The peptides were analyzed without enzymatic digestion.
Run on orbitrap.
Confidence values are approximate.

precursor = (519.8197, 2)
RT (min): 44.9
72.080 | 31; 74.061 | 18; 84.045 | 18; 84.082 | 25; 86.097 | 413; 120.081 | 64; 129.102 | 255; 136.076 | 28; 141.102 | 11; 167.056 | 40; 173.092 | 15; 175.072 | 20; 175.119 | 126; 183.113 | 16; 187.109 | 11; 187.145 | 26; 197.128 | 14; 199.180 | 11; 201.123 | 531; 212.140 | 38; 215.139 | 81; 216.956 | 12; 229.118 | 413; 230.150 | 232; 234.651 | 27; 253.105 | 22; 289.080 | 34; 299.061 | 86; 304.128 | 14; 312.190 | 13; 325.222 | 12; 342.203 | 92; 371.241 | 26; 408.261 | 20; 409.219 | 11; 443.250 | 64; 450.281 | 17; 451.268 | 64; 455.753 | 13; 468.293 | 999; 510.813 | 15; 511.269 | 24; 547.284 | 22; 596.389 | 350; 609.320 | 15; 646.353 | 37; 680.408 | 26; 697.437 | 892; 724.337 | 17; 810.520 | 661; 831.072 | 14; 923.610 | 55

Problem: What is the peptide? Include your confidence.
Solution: DIITKPPVR
Probability: 0.99

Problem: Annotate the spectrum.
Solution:
- immonium V, 72.080
- immonium T, 74.061
- immonium K-NH3, 84.082
- immonium L/I, 86.097
- y1, 175.119
- internal IT-CO, 187.145
- internal PV, 197.128
- a2, 201.123
- internal TK-H2O, 212.140
- internal IT, 215.139
- b2, 229.118
- internal TK, 230.150
- y4²⁺, 234.651
- b3, 342.203
- y3, 371.241
- b4, 443.250
- y4-H2O, 450.281
- y4-NH3, 451.268
- y4, 468.293
- prec-H2O²⁺, 510.813
- y5, 596.389
- y6-NH3, 680.408
- y6, 697.437
- y7, 810.520
- y8, 923.610

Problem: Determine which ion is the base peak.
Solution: The ion y4 accounts for m/z 468.293: the last 4 residues (PPVR), charge 1+.

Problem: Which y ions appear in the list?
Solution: y1, y3, y4, y5, y6, y7 and y8.

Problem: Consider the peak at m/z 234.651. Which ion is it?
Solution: Peak m/z 234.651 -> y4²⁺: the last 4 residues (PPVR), charge 2+.

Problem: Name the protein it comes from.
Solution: Cytoplasmic dynein 1 light intermediate chain 1 (DYNC1LI1, Q9Y6G9), residues 351 to 359.